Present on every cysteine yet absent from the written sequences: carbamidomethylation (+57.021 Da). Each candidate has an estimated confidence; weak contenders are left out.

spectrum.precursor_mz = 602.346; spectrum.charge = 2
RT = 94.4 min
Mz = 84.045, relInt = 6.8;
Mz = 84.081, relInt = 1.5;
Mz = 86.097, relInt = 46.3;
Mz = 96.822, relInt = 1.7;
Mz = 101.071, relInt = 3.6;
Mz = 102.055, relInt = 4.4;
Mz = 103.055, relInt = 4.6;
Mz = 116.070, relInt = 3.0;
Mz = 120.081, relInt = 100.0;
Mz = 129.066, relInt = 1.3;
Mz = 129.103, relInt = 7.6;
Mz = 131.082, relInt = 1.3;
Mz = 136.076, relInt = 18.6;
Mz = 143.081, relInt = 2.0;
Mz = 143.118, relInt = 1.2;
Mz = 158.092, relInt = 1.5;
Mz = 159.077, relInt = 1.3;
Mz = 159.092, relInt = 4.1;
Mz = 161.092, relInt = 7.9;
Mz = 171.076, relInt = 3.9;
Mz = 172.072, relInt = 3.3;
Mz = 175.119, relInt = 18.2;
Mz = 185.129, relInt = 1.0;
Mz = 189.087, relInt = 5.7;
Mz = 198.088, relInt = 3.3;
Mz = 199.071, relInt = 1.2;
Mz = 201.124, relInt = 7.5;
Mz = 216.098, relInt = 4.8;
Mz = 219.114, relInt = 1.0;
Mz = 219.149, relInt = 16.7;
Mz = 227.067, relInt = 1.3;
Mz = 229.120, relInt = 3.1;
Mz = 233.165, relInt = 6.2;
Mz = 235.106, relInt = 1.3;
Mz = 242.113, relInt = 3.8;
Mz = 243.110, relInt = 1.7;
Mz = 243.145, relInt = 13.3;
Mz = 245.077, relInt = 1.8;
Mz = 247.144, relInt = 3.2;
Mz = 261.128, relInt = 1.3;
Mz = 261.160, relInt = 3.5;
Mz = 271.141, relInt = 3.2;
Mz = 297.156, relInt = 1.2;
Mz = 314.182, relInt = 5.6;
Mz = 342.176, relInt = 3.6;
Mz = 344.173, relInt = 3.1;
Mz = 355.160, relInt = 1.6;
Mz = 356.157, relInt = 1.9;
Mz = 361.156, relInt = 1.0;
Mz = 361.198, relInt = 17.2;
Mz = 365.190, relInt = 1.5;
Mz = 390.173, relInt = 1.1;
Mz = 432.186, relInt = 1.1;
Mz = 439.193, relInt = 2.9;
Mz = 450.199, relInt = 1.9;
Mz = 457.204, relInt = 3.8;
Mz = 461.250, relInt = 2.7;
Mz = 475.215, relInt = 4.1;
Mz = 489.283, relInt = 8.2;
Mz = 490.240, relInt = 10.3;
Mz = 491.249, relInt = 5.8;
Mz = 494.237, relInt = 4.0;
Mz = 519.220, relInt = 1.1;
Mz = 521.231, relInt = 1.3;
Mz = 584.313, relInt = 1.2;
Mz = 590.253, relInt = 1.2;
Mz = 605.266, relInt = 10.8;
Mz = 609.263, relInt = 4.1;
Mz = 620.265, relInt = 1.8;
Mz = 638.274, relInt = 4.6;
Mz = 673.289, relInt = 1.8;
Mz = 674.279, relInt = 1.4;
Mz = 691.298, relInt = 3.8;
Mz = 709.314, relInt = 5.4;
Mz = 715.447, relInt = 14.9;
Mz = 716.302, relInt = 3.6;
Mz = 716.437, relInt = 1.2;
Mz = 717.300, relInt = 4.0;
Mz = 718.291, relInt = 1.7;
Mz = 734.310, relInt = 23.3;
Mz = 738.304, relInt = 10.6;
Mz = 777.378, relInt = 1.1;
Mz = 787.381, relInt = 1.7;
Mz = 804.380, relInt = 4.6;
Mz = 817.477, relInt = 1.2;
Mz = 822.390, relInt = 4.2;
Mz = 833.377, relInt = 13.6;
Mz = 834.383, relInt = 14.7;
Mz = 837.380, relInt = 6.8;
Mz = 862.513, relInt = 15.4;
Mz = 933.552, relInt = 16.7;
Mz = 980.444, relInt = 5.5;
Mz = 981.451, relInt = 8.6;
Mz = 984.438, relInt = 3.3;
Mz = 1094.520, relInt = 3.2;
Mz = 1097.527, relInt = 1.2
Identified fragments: 175.119 is y1 +R, 489.283 is y4 +SNL, 715.447 is y6 +LL, 862.513 is y7 +F, 933.552 is y8 +A, 172.072 is b3 +GGG, 271.141 is b4 +V, 342.176 is b5 +A, 158.092 is y1-NH3, 584.313 is b7-H2O, 243.145 is a4, 314.182 is a5, 86.097 is imm. L/I, 120.081 is imm. F
Assignment: GGGVAFLLSNLR
Certainty: 99%
Also possible: n/a
Modified residues: none; Share of listed intensity explained: 41%; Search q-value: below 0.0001; Taxon: Escherichia coli
Another precursor seems to contribute: TSASQYALFVEDEWR (3+), giving 189.087 is b2, 361.198 is y2, 475.215 is b5, 490.240 is y3, 605.266 is y4, 709.314 is b7, 734.310 is y5, 833.377 is y6, 980.444 is y7

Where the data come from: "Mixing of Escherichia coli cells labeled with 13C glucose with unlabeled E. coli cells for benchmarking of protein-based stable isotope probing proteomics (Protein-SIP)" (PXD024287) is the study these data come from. The sample analysed here came from Escherichia coli. Conditions of this sample: strain: K-12; material: cell pellet; medium: M9 minimal medium with glucose. Digestion enzyme: trypsin. Mass spectrometer: Q Exactive Plus. Fragmentation method: HCD.